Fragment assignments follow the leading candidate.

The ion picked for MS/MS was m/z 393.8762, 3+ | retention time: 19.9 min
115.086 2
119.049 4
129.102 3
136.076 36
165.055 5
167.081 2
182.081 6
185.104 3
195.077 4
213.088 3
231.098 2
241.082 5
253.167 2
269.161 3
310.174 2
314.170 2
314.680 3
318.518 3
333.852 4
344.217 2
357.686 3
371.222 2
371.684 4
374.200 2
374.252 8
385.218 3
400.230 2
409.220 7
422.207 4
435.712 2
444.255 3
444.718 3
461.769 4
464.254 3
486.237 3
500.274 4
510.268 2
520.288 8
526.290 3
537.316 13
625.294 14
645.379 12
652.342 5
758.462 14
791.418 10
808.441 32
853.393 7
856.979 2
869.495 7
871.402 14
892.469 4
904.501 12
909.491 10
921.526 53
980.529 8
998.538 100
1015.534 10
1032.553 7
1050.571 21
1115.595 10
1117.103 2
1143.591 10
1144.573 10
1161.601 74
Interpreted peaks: y(1) +Y at 182.081; y(3) +RA at 409.220; y(4) +K at 537.316; y(4)(2+) at 269.161; y(5) +D at 652.342; y(6) +R at 808.441; y(7) +L at 921.526; y(8) +E at 1050.571; b(7)(2+) at 464.254; b(8) +A at 998.538; y(4)-NH3 at 520.288; y(6)-NH3 at 791.418; y(7)-NH3 at 904.501; y(8)-H2O at 1032.553; b(2)-H2O at 241.082; b(4)-H2O at 510.268; b(5)-H2O at 625.294; b(7)-H2O at 909.491; b(8)-H2O at 980.529; a(2) at 231.098; int LRD at 385.218; int RDK at 400.230; imm(Y) at 136.076
Best candidate: EELRDKRAY - 0.99
Precursor mass error: +2.0 ppm; Intensity explained: 58%; Backbone bonds with an ion: 8 of 8; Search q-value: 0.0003; Observed mass: 1178.607 Da

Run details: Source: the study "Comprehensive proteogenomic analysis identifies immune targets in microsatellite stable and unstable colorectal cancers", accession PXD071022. The sample material stems from Homo sapiens. Sample details: material: primary tumor tissue (large intestine); clinical group: colorectal adenocarcinoma; extract: HLA class I peptides (W6/32 immunoprecipitation). These peptides were analyzed without prior protease digestion. Spectra were acquired on Orbitrap Ascend.